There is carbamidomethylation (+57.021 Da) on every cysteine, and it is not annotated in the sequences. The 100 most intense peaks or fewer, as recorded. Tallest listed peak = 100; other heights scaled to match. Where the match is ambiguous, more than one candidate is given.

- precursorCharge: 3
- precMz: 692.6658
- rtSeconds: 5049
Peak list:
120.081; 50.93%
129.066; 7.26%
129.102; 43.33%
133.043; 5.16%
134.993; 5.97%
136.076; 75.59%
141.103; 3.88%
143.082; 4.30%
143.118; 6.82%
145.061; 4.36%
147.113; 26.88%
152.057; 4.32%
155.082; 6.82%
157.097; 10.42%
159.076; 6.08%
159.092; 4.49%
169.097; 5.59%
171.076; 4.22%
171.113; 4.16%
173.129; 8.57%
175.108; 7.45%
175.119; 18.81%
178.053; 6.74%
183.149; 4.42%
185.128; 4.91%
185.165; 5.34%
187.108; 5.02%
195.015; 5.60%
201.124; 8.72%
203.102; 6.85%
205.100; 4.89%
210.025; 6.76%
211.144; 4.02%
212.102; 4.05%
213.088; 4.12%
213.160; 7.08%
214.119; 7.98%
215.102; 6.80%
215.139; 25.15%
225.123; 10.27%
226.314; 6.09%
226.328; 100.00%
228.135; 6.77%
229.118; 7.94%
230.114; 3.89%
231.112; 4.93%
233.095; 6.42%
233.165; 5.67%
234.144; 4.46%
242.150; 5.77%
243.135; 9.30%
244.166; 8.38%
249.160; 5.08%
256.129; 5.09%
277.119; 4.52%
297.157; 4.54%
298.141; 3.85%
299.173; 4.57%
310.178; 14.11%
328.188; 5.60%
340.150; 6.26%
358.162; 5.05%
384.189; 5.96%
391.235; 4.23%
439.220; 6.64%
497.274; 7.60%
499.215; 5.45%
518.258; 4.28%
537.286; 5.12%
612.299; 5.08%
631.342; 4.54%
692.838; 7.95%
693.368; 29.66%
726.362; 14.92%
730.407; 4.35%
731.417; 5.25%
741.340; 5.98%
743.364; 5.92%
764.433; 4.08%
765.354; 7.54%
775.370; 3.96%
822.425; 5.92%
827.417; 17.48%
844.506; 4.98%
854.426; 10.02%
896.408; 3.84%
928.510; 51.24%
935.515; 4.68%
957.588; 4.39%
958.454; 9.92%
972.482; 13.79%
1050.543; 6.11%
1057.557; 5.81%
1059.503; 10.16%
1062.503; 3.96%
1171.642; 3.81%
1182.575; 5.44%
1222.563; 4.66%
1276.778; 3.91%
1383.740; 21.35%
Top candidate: EIDPGTQLYTMTSSLEYK 0.99
Precursor error: -0.6 ppm; Bond coverage: 11 of 17; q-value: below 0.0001
What each peak is: 129.102 [y1-H2O], 136.076 [immonium Y], 147.113 [y1], 215.139 [a2], 225.123 [b2-H2O], 243.135 [b2], 256.129 [int PGT], 310.178 [y2], 340.150 [b3-H2O], 358.162 [b3], 384.189 [int PGTQ], 439.220 [y3], 497.274 [int PGTQL], 726.362 [y6], 741.340 [b7], 827.417 [y7], 854.426 [b8], 958.454 [y8], 1059.503 [y9], 1222.563 [y10]

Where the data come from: Organism: Rattus norvegicus. Sample conditions: strain: Brown Norway; material: visual cortex; treatment: orchiectomy. Digest: trypsin. Instrument used: Orbitrap Exploris 480.